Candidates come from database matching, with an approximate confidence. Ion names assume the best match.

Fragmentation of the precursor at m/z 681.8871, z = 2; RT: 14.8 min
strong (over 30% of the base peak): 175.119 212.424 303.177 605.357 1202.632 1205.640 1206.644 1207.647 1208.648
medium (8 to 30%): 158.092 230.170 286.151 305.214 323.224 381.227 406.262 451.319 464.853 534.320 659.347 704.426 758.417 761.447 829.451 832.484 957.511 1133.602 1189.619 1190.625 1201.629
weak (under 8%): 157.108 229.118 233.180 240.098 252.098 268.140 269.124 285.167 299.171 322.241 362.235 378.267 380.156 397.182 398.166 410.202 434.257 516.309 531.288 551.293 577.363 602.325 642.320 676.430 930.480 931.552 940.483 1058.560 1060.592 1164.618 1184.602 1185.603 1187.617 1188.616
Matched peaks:
157.108 y1-H2O
158.092 y1-NH3
175.119 y1
229.118 internal VE
285.167 y2-H2O
286.151 y2-NH3
299.171 internal QAV
303.177 y2
305.214 cleaved tag
378.267 a1
406.262 b1
516.309 b2-H2O
531.288 y4
534.320 b2
577.363 a3
602.325 y5
605.357 b3
642.320 y6-NH3
659.347 y6
676.430 a4
704.426 b4
758.417 y7
761.447 b5
829.451 y8
832.484 b6
931.552 b7
940.483 y9-NH3
957.511 y9
1060.592 b8
Call: (+304.21)-TQAVGAVEQR
Confidence in the match: almost certain
Modifications: a TMTpro tag on the N-terminus
Formula: C51[13C]7H100N16[15N]2O19
Precursor error: +0.6 ppm
Share of listed intensity explained: 46%
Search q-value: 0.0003
Source protein: Protein KTI12 homolog (Kti12, Q5I0L7)
Location: 144-153
Protein's organism: Rattus norvegicus
Observed mass: 1361.760 Da
Residues the ladder does not order: none

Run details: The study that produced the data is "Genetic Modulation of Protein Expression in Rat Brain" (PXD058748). The sample was obtained from Rattus norvegicus. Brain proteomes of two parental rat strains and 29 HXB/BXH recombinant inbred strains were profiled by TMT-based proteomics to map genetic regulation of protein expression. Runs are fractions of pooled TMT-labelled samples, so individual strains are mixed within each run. Sample conditions: material: whole brain. The digesting enzyme was trypsin. For these measurements the instrument was Orbitrap Fusion and fragmentation was done by HCD.